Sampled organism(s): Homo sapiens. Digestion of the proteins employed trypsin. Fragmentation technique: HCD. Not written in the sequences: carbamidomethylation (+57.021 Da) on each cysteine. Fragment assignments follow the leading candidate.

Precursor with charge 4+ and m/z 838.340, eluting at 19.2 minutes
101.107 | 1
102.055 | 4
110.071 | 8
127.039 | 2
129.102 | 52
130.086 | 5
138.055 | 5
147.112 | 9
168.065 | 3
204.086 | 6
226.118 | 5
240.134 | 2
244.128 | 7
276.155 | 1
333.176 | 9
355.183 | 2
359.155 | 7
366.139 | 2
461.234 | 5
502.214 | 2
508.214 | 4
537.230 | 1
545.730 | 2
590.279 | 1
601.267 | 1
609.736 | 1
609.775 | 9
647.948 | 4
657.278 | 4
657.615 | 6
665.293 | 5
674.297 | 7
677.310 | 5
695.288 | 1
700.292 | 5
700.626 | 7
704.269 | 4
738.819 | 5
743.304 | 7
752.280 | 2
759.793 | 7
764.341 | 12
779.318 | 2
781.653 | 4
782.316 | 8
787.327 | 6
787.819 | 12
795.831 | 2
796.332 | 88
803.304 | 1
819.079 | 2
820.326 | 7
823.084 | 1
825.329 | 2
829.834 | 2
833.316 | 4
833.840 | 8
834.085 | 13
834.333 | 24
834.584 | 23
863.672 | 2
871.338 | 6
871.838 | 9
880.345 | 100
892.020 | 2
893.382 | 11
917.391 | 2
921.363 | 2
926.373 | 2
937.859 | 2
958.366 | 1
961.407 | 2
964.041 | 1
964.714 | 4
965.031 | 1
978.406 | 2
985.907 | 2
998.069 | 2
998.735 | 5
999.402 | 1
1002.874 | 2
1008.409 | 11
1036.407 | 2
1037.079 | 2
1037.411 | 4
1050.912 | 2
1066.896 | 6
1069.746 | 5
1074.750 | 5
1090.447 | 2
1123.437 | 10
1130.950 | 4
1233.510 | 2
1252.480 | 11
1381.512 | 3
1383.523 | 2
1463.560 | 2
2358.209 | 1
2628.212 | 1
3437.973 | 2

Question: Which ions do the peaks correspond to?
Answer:
147.112,y1 +K
276.155,y2 +E
333.176,y3 +G
461.234,y4 +Q
590.279,y5 +E
677.310,y6 +S
764.341,y7 +S
893.382,y8 +E
1008.409,y9 +D
1123.437,y10 +D
1252.480,y11 +E
1381.512,y12 +E
759.793,y13^2 +H
803.304,y14^2 +S
880.345,y16^2 +PG
937.859,y17^2 +D
1066.896,y19^2 +EE
1130.950,y20^2 +K
998.069,y26^3
1036.407,y27^3 +D
1074.750,y28^3 +D
244.128,b2 +KD
359.155,b3 +D
704.269,b6 +SEE
833.316,b7 +E
961.407,b8 +K
1090.447,b9 +E
545.730,b9^2
609.775,b10^2 +K
674.297,b11^2 +E
738.819,b12^2 +E
796.332,b13^2 +D
657.278,b17^3
700.292,b18^3 +E
743.304,b19^3 +E
781.653,b20^3 +D
892.020,b23^3 +DES
964.041,b25^3 +SE
129.102,y1-H2O
130.086,y1-NH3
871.338,y16-H2O^2
871.838,y16-NH3^2
226.118,b2-H2O
601.267,b10-NH3^2
665.293,b11-H2O^2
787.327,b13-H2O^2
787.819,b13-NH3^2
101.107,a1
833.840,precursor-H2O^4
834.085,precursor-NH3^4
502.214,internal-KEED
508.214,internal-PGSHE
102.055,immonium E
110.071,immonium H
657.615,b17^3 13C
700.626,b18^3 13C
834.333,precursor-NH3^4 13C
834.584,precursor-NH3^4 13C2

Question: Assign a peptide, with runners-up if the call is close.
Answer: KDDSEEEKEKEEDPGSHEEDDESSEQGEK
Probability correct: 99%
Lower-ranked matches: none

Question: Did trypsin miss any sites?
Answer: 3 missed: after K1, K8 and K10.